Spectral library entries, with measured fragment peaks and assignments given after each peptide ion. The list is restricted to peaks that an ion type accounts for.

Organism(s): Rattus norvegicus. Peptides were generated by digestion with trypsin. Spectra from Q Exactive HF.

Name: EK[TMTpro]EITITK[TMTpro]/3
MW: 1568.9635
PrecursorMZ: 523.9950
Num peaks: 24
187.144 28 internal-IT-CO
197.128 13 internal-IT-H2O
215.139 17 internal-IT
225.123 3 internal-EI-H2O
243.134 3 internal-EI
305.214 19 cleaved tag
451.320 48 y(1)
534.357 5 a(2)
544.341 32 b(2)-H2O
552.367 100 y(2)
562.352 52 b(2)
647.441 2 y(3)-H2O
663.399 15 a(3)
665.452 28 y(3)
673.384 28 b(3)-H2O
675.435 3 internal-K[TMTpro]EI
691.394 88 b(3)
748.488 4 y(4)-H2O
766.499 43 y(4)
776.484 10 a(4)
786.467 5 b(4)-H2O
804.479 12 b(4)
887.515 20 b(5)-H2O
905.526 10 b(5)
Match probability: 0.99

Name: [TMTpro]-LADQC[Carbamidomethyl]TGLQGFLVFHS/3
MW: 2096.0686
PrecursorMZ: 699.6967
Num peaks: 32
110.071 39 immonium H
120.081 35 immonium F
225.098 13 y(2)-H2O
243.109 37 y(2)
244.093 10 internal-DQ
285.135 23 internal-FH
305.214 28 cleaved tag
318.181 13 internal-GFL
333.156 8 internal-QGF
372.167 11 y(3)-H2O
390.177 27 y(3)
390.304 13 a(1)
417.249 7 internal-GFLV
418.299 68 b(1)
489.246 15 y(4)
489.336 49 b(2)
602.329 10 y(5)
604.363 100 b(3)
704.427 10 a(4)
732.422 77 b(4)
749.398 9 y(6)
806.419 18 y(7)
864.455 8 a(5)
892.451 23 b(5)
916.468 8 y(8)-H2O
917.452 18 y(8)-NH3
934.480 7 y(8)
993.499 9 b(6)
1032.510 11 b(7)-H2O
1050.522 42 b(7)
1104.582 9 y(10)
1348.686 8 b(10)
Match probability: 0.99

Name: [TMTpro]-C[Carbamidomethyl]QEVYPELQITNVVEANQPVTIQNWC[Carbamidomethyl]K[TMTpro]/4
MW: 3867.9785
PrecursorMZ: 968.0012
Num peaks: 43
136.076 24 immonium Y
159.092 4 immonium W
169.133 4 internal-PV-CO
197.128 4 internal-PV
199.108 4 internal-PE-CO
216.098 4 internal-TN
227.103 15 internal-PE
229.118 4 internal-EV
242.150 5 internal-LQ
243.109 5 internal-NQ
280.166 5 internal-PVT-H2O
298.176 4 internal-PVT
314.146 4 internal-ANQ
315.166 4 internal-TNV
340.187 9 internal-PEL
390.167 4 internal-YPE
451.320 21 y(1)
465.245 4 b(1)
468.245 20 internal-PELQ
581.329 4 internal-PELQI
593.304 3 b(2)
611.351 33 y(2)
722.347 26 b(3)
793.424 4 a(4)
797.430 20 y(3)
821.415 59 b(4)
911.473 20 y(4)
956.484 5 a(5)
984.478 100 b(5)
1022.506 8 y(5)-NH3
1039.533 22 y(5)
1152.617 6 y(6)
1210.573 17 b(7)
1236.637 5 y(7)-NH3
1323.658 16 b(8)
1432.762 7 y(9)-NH3
1449.786 19 y(9)
1451.710 6 b(9)
1559.833 3 y(10)-H2O
1564.801 10 b(10)
1665.847 5 b(11)
1860.942 3 b(13)-H2O
1878.960 19 b(13)
Match probability: 0.99

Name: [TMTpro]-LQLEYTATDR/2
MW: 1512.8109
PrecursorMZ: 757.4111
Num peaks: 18
136.076 21 immonium Y
158.092 11 y(1)-NH3
175.119 100 y(1)
273.119 10 y(2)-NH3
305.215 30 cleaved tag
374.167 9 y(3)-NH3
390.304 20 a(1)
418.299 42 b(1)
462.231 10 y(4)
546.358 29 b(2)
563.279 13 y(5)
659.441 30 b(3)
726.342 52 y(6)
788.484 62 b(4)
951.549 9 b(5)
968.467 10 y(8)
1052.595 16 b(6)
1078.514 13 y(9)-H2O
Match probability: 0.99